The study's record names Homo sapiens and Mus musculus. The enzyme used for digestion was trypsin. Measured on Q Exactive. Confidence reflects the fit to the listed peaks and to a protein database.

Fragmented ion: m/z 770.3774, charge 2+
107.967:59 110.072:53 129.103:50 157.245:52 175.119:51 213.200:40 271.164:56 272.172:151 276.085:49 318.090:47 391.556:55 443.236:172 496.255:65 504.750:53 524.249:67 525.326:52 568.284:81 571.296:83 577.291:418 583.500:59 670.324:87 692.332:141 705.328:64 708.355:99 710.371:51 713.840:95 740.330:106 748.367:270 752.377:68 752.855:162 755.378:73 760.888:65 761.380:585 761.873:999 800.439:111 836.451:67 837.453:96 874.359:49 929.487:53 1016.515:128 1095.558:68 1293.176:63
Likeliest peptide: LSGEHSESSTPRPR (prob. 0.99)
Formula: C62H102N22O24
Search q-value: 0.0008
Protein's organism: Homo sapiens
Measured neutral mass: 1538.740 Da
Residues whose order the peaks leave open: G3-E4, S8-T10, P11-R12
Peak annotations: 175.119 [y1], 272.172 [y2], 525.326 [y4], 800.439 [y7], 929.487 [y8], 1016.515 [y9], 577.291 [y10 2+], 670.324 [y12 2+], 713.840 [y13 2+], 524.249 [b5], 740.330 [b7], 568.284 [y10-H2O 2+], 705.328 [y13-NH3 2+], 496.255 [a5], 761.380 [prec-H2O 2+], 761.873 [prec-NH3 2+], 110.072 [Imm-H]
Looks chimeric with: VGSTENIKHQPGGGR (2+, m/z 768.90): 443.236 [y5], 571.296 [y6], 708.355 [y7], 836.451 [y8]